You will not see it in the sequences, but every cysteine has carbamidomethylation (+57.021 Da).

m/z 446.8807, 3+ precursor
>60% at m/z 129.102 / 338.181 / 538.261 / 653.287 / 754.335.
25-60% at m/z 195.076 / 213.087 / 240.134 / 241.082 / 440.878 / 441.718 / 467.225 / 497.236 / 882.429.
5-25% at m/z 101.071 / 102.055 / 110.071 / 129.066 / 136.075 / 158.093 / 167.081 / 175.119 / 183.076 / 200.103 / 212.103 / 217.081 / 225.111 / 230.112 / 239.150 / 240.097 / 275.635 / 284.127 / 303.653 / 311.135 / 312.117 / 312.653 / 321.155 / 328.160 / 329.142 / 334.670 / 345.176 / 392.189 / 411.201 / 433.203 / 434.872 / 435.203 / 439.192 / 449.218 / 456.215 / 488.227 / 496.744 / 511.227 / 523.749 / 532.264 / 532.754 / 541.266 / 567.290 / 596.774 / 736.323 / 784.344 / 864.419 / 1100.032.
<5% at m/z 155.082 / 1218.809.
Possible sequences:
1. QEAQKTDAEYR | very high, 99%
Modifications: none; Calculated mass: 1337.6212 Da; Matched intensity: 71%; Source protein: Cytoplasmic FMR1-interacting protein 1 (CYFIP1, Q7L576); Protein positions: 378-388; Organism: Homo sapiens; Precursor neutral mass: 1337.620 Da; Stretches of unproven order: Q1-E2
Ions assigned: 101.071 = a1, 102.055 = immonium E, 136.075 = immonium Y, 158.093 = y1-NH3, 175.119 = y1, 200.103 = internal AQ, 217.081 = internal TD, 225.111 = y3-H2O 2+, 230.112 = a2, 240.097 = b2-H2O, 241.082 = b2-NH3, 311.135 = b3-H2O, 312.117 = b3-NH3, 321.155 = y2-NH3, 329.142 = b3, 334.670 = b6-H2O 2+, 338.181 = y2, 345.176 = internal KTD, 392.189 = b7-H2O 2+, 433.203 = y7-NH3 2+, 439.192 = b4-H2O, 440.878 = precursor-H2O 3+, 441.718 = y7 2+, 449.218 = y3-H2O, 467.225 = y3, 496.744 = y8-H2O 2+, 497.236 = y8-NH3 2+, 532.264 = y9-H2O 2+, 532.754 = y9-NH3 2+, 538.261 = y4, 541.266 = y9 2+, 567.290 = b5-H2O, 653.287 = y5, 736.323 = y6-H2O, 754.335 = y6, 784.344 = b7-NH3, 864.419 = y7-H2O, 882.429 = y7

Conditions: Derived from Homo sapiens. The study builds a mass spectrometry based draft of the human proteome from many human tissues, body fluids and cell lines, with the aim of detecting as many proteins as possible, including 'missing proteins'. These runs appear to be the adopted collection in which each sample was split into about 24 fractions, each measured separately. Enzyme: trypsin. The spectra were recorded with HCD fragmentation.